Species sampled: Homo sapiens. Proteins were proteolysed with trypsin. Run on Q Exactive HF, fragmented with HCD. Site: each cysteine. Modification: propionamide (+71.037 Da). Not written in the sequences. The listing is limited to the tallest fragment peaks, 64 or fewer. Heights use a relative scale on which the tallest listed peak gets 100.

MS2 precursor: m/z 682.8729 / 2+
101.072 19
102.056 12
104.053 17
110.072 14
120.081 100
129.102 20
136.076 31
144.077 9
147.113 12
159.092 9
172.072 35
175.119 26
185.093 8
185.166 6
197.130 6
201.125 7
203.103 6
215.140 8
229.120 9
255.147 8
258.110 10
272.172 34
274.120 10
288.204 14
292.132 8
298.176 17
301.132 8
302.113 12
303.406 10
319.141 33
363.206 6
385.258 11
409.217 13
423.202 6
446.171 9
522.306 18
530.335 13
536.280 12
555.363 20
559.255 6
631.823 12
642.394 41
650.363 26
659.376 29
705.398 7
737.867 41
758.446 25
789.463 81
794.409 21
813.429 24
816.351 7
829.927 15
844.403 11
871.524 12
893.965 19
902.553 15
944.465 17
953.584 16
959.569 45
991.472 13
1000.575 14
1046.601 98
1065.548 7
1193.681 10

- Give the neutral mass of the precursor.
  The neutral mass is 1363.731 Da, from (m/z − 1.00728) × 2.

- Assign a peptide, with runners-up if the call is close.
  NGFSGLFSGLIPR
Match probability: 0.99

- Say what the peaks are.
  {"120.081": "F immonium", "144.077": "a2+", "172.072": "b2+", "175.119": "y1+", "255.147": "y2-NH3+", "272.172": "y2+", "274.120": "int. GFS-H2O", "292.132": "int. GFS", "301.132": "b3-H2O+", "302.113": "b3-NH3+", "319.141": "b3+", "385.258": "y3+", "446.171": "b5-NH3+", "555.363": "y5+", "559.255": "b6-NH3+", "642.394": "y6+", "789.463": "y7+", "902.553": "y8+", "959.569": "y9+", "1046.601": "y10+", "1193.681": "y11+"}